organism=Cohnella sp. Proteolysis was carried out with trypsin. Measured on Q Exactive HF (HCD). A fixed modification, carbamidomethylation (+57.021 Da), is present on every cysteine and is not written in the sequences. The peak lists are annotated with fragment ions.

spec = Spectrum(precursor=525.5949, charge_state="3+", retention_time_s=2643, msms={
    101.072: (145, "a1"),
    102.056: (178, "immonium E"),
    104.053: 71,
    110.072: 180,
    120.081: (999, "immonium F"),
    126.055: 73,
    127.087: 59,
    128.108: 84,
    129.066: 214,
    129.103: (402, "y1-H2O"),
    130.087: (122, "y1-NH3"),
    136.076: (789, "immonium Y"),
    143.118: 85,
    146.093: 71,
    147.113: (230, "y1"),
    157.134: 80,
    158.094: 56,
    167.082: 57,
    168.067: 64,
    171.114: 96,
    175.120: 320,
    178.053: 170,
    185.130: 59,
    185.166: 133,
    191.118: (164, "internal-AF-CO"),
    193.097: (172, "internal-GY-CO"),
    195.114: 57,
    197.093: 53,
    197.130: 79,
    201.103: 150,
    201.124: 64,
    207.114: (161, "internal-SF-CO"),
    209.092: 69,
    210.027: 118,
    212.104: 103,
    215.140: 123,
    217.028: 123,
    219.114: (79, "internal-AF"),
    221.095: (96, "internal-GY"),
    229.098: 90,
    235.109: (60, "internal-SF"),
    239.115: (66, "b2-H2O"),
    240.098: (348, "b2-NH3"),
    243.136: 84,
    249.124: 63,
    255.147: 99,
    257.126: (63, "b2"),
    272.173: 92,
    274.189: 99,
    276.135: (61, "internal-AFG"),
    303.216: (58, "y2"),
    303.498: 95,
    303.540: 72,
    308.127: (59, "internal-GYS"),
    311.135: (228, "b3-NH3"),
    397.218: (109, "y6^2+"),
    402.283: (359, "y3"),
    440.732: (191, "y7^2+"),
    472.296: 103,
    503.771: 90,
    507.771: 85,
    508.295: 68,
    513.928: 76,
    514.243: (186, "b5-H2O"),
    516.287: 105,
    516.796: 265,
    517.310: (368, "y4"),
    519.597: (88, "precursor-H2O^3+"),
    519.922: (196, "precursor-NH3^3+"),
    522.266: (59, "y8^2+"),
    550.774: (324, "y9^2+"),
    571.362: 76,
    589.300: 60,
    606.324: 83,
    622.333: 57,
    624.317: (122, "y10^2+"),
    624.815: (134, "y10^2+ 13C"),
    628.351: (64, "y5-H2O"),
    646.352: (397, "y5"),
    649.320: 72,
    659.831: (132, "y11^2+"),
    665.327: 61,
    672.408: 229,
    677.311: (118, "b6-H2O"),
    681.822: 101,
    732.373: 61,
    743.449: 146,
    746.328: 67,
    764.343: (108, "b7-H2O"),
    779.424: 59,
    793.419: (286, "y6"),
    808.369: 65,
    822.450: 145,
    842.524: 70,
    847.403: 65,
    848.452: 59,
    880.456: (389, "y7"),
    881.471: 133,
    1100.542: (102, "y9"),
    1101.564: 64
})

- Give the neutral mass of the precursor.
  (m/z − 1.00728) × 3 = 1573.763 Da.

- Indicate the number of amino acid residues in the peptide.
  13 amino acid residues.

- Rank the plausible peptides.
  QQAFGYSFEDVRK
Confidence in the match: 0.99

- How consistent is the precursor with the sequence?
  Calculated m/z 525.5914 implies an error of +6.6 ppm.

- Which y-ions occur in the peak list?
  y1, y2, y3, y4, y5, y6, y7, y8, y9, y10 and y11.

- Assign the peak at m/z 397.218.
  m/z 397.218 = y6^2+; the last 6 residues (FEDVRK), charge 2+.